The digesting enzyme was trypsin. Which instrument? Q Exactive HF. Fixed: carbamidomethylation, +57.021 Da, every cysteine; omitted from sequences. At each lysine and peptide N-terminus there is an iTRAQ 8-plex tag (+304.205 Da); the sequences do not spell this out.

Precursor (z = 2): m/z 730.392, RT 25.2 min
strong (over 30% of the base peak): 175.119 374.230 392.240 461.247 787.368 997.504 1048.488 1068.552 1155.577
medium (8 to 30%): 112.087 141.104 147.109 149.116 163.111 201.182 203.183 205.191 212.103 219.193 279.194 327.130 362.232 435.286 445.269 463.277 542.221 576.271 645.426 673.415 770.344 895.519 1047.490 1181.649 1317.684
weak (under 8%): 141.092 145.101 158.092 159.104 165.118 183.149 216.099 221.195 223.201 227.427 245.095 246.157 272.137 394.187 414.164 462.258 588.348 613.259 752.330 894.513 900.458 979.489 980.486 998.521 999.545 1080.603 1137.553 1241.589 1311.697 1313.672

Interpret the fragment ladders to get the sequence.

The precursor at m/z 730.392, charge 2+, has a neutral mass of 1458.769 Da.

The y ions, taken from the C-terminus, build up from water plus a proton (19.018):
y1 175.119: +156.101 = R
y2 246.157: +71.038 = A
y4 461.247: +215.090 = a mass that would fit N + T, or Q + S
y5 576.271: +115.024 = D
y7 787.368: +211.097 = a mass that would fit N + P
y8 900.458: +113.090 = L/I
y9 997.504: +97.046 = P
y10 1068.552: +71.048 = A
Mass difference, last y ion to MH+: 391.22 = S with the terminal +304.21

The b ions, taken from the N-terminus, build up from a proton (1.007):
b1 392.240: +391.233 = S with the terminal +304.21
b2 463.277: +71.037 = A
b4 673.415: +210.138 = a mass that would fit L/I + P
b 999.545: +326.130 = possibly Y + Y

Result: SAPL{211.097}D{215.090}AR, incomplete where a mass is shown. Each L may be isoleucine.

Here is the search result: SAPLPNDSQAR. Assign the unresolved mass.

211.097 = PN (calculated 211.096)
215.090 = SQ (calculated 215.091)
Peptide mass: 1458.773 Da (calculated).

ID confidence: 99%
Explained peaks: 175.119 -> y1 | 246.157 -> y2 | 461.247 -> y4 | 576.271 -> y5 | 787.368 -> y7 | 394.187 -> y7 2+ | 900.458 -> y8 | 997.504 -> y9 | 1068.552 -> y10 | 392.240 -> b1 | 463.277 -> b2 | 673.415 -> b4 | 999.545 -> b7 | 158.092 -> y1-NH3 | 770.344 -> y7-NH3 | 979.489 -> y9-H2O | 980.486 -> y9-NH3 | 445.269 -> b2-H2O | 435.286 -> a2 | 645.426 -> a4 | 212.103 -> int. PN | 216.099 -> int. SQ | 327.130 -> int. PND | 414.164 -> int. PNDS | 542.221 -> int. PNDSQ | 613.259 -> int. PNDSQA | 112.087 -> imm. R-NH3